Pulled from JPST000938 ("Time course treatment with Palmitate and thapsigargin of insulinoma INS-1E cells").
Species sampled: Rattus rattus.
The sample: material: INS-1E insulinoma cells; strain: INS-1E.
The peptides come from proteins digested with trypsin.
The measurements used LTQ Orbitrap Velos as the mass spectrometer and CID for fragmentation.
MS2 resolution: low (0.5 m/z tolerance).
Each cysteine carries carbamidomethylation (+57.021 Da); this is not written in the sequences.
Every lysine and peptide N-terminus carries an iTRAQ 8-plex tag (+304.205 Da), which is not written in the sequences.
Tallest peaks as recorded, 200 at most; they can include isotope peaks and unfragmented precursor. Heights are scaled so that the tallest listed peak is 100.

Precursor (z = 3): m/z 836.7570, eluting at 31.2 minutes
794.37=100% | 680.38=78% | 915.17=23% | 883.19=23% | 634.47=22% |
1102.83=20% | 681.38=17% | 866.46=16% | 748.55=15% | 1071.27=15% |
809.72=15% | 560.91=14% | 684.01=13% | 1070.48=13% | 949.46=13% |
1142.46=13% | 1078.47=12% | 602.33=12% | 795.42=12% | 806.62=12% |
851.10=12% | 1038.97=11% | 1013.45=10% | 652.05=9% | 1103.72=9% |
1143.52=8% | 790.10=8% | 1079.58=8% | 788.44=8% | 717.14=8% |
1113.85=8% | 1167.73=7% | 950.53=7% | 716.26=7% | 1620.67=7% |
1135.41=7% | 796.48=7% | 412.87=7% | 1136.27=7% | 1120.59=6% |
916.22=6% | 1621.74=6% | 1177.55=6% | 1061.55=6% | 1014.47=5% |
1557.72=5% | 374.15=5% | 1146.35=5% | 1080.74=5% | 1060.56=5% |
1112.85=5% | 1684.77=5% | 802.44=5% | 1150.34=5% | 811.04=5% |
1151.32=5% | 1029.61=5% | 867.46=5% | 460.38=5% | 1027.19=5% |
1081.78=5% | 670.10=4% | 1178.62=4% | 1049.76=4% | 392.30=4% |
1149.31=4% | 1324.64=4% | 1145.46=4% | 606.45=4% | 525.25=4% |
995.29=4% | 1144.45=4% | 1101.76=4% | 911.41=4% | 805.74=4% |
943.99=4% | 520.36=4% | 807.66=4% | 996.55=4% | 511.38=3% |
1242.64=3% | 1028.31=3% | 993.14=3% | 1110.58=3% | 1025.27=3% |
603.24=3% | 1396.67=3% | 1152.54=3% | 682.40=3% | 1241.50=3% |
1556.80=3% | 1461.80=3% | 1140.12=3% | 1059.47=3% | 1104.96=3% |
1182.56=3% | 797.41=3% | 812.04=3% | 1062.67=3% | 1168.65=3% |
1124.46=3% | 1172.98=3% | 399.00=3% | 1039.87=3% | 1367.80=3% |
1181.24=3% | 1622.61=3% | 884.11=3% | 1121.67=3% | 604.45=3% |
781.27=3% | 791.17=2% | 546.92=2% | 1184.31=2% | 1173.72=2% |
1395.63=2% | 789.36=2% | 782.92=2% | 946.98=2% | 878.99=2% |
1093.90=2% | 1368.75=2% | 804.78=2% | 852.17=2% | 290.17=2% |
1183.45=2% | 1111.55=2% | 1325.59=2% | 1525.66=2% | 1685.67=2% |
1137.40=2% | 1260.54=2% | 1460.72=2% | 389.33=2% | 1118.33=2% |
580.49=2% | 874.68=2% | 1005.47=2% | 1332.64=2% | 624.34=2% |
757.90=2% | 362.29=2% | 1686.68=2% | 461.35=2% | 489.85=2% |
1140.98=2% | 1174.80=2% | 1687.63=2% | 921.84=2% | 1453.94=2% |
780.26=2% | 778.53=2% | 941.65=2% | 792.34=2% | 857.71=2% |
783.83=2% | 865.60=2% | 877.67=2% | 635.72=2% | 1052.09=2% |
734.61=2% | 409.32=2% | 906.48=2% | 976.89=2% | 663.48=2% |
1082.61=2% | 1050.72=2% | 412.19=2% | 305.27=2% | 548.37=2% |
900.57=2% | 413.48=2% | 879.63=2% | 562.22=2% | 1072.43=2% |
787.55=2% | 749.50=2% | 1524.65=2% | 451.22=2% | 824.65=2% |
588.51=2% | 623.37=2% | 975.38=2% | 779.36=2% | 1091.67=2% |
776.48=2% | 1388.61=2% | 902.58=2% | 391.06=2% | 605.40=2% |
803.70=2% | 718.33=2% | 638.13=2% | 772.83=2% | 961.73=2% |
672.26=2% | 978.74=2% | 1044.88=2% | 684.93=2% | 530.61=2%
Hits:
- SKPGAAM[Oxidation]VEM[Oxidation]ADGYAVDR (high)
PTMs: oxidation on M7 and oxidation on M10 | Elemental formula: C92[13C]14H174N28[15N]2O35S2 | Calculated mass: 2507.2610 Da | Precursor mass error: -4.7 ppm | Intensity explained: 38% | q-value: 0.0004 | Protein: Heterogeneous nuclear ribonucleoprotein L (Hnrnpl, F1LQ48) | Precursor neutral mass: 2507.249 Da
Peak annotations: 290.17 -> y2; 389.33 -> y3; 392.30 -> b1; 460.38 -> y4; 560.91 -> b6 2+; 634.47 -> b7 2+; 680.38 -> y6; 681.38 -> y6 isotope; 684.01 -> b8 2+; 748.55 -> b9 2+; 794.37 -> y15 2+; 795.42 -> y7; 796.48 -> y7 isotope; 806.62 -> b2-H2O; 807.66 -> b2-H2O isotope; 866.46 -> y8; 867.46 -> y8 isotope; 915.17 -> b12 2+; 1013.45 -> y9; 1014.47 -> y9 isotope; 1049.76 -> b5; 1050.72 -> b5 isotope; 1142.46 -> y10; 1143.52 -> y10 isotope; 1241.50 -> y11; 1684.77 -> y16; 1685.67 -> y16 isotope